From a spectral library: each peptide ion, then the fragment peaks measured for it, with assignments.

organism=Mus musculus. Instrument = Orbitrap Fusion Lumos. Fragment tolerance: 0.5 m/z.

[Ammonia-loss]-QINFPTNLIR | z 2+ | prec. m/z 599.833
BEGIN PEAKS
(120.3, 9%);
(129.1, 11%);
(136.1, 28%);
(147.1, 15%);
(159.0, 9%);
(169.1, 8%);
(171.1, 9%);
(173.1, 35%);
(175.1, 36%) y1;
(185.1, 18%);
(187.1, 8%);
(197.1, 43%) a2;
(201.2, 17%);
(215.2, 16%);
(225.2, 26%) b2;
(229.2, 10%);
(234.2, 13%);
(243.1, 18%);
(244.2, 10%);
(252.2, 10%);
(254.2, 9%);
(261.2, 9%);
(269.1, 9%);
(272.2, 9%);
(288.2, 10%) y2;
(313.2, 10%);
(314.1, 10%);
(330.2, 13%);
(339.2, 49%) b3;
(342.1, 9%);
(355.1, 10%);
(357.2, 9%) y6 2+;
(383.2, 8%);
(385.2, 13%);
(387.2, 8%);
(392.4, 10%);
(398.2, 11%);
(399.2, 10%);
(401.2, 12%) y3;
(402.3, 9%);
(413.3, 10%);
(426.2, 11%);
(441.2, 9%);
(445.3, 10%);
(454.3, 8%);
(470.0, 9%);
(484.4, 17%);
(485.5, 9%);
(486.3, 10%) b4;
(491.2, 9%);
(515.4, 10%) y4;
(546.3, 11%);
(565.2, 14%) b5-H2O;
(573.4, 8%);
(581.3, 10%);
(591.3, 14%);
(592.3, 8%);
(616.4, 13%) y5;
(627.4, 8%);
(696.2, 11%);
(713.4, 100%) y6;
(714.4, 34%) y6 13C;
(754.3, 11%);
(954.4, 9%)
END PEAKS
Certainty: 0.99

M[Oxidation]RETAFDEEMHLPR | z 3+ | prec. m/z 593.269
BEGIN PEAKS
(120.2, 17%);
(129.2, 27%);
(130.2, 11%);
(136.2, 12%);
(147.2, 13%);
(157.1, 12%);
(159.1, 17%);
(173.2, 17%);
(175.2, 42%) y1;
(185.2, 14%);
(213.2, 13%);
(217.1, 11%) b3 2+;
(221.2, 13%);
(223.1, 18%);
(241.2, 17%);
(245.2, 20%);
(251.2, 19%);
(255.2, 19%) y2-NH3;
(261.8, 72%) y4 2+;
(263.1, 17%);
(269.1, 24%);
(272.2, 100%) y2;
(273.2, 13%);
(285.1, 18%);
(327.3, 21%) y5 2+;
(355.1, 33%);
(382.3, 19%);
(385.3, 69%) y3;
(386.3, 22%) y3 13C;
(392.2, 11%);
(402.2, 13%);
(434.6, 11%);
(447.3, 24%);
(470.2, 12%);
(513.6, 17%);
(522.3, 86%) y4;
(523.3, 23%) y4 13C;
(524.5, 26%);
(534.3, 15%) b4;
(541.2, 19%);
(561.1, 12%);
(572.1, 33%);
(605.3, 39%) b5;
(606.3, 11%) b5 13C;
(653.3, 49%) y5;
(654.5, 25%) y5 13C;
(660.3, 12%);
(688.4, 16%) b11-H2O 2+;
(752.3, 15%) b6;
(782.4, 33%) y6;
(803.4, 48%);
(804.4, 18%);
(867.3, 31%) b7;
(868.3, 13%) b7 13C;
(911.4, 21%) y7;
(932.4, 19%);
(996.4, 18%) b8;
(1026.5, 21%) y8;
(1027.4, 12%) y8 13C;
(1033.5, 11%);
(1061.5, 27%);
(1062.4, 12%);
(1125.4, 14%) b9;
(1192.5, 14%)
END PEAKS
Certainty: 0.99

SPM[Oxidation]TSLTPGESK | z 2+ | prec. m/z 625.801
BEGIN PEAKS
(129.1, 45%) y1-H2O;
(130.1, 20%);
(136.0, 33%);
(147.1, 21%) y1;
(155.1, 11%);
(157.1, 21%) a2;
(158.1, 16%);
(159.1, 25%);
(171.1, 11%);
(175.1, 34%);
(181.1, 14%);
(185.2, 35%) b2;
(186.1, 17%);
(187.0, 15%);
(209.1, 12%);
(216.1, 12%) y2-H2O;
(226.2, 13%);
(234.1, 22%) y2;
(235.0, 12%);
(245.0, 11%);
(249.1, 11%);
(272.2, 21%);
(284.1, 24%);
(299.1, 16%);
(303.2, 12%);
(328.2, 12%);
(331.1, 15%);
(341.2, 17%);
(367.1, 11%);
(384.3, 11%);
(389.2, 11%);
(420.2, 14%) y4;
(436.9, 11%);
(438.1, 25%);
(466.6, 11%);
(480.1, 19%);
(481.2, 16%);
(487.0, 15%);
(495.2, 11%);
(497.4, 13%);
(498.3, 81%);
(499.3, 15%);
(512.2, 12%);
(517.2, 100%) y5;
(518.2, 23%) y5 13C;
(522.2, 11%);
(528.4, 13%);
(529.3, 17%);
(532.0, 12%);
(574.2, 14%);
(582.4, 11%) y11 2+;
(594.3, 11%);
(596.4, 17%);
(608.3, 14%);
(609.3, 29%);
(618.3, 17%) y6;
(619.3, 11%);
(671.2, 24%);
(731.3, 16%) y7;
(761.9, 11%);
(810.1, 31%);
(818.2, 15%);
(912.4, 11%);
(919.4, 27%) y9
END PEAKS
Certainty: 0.99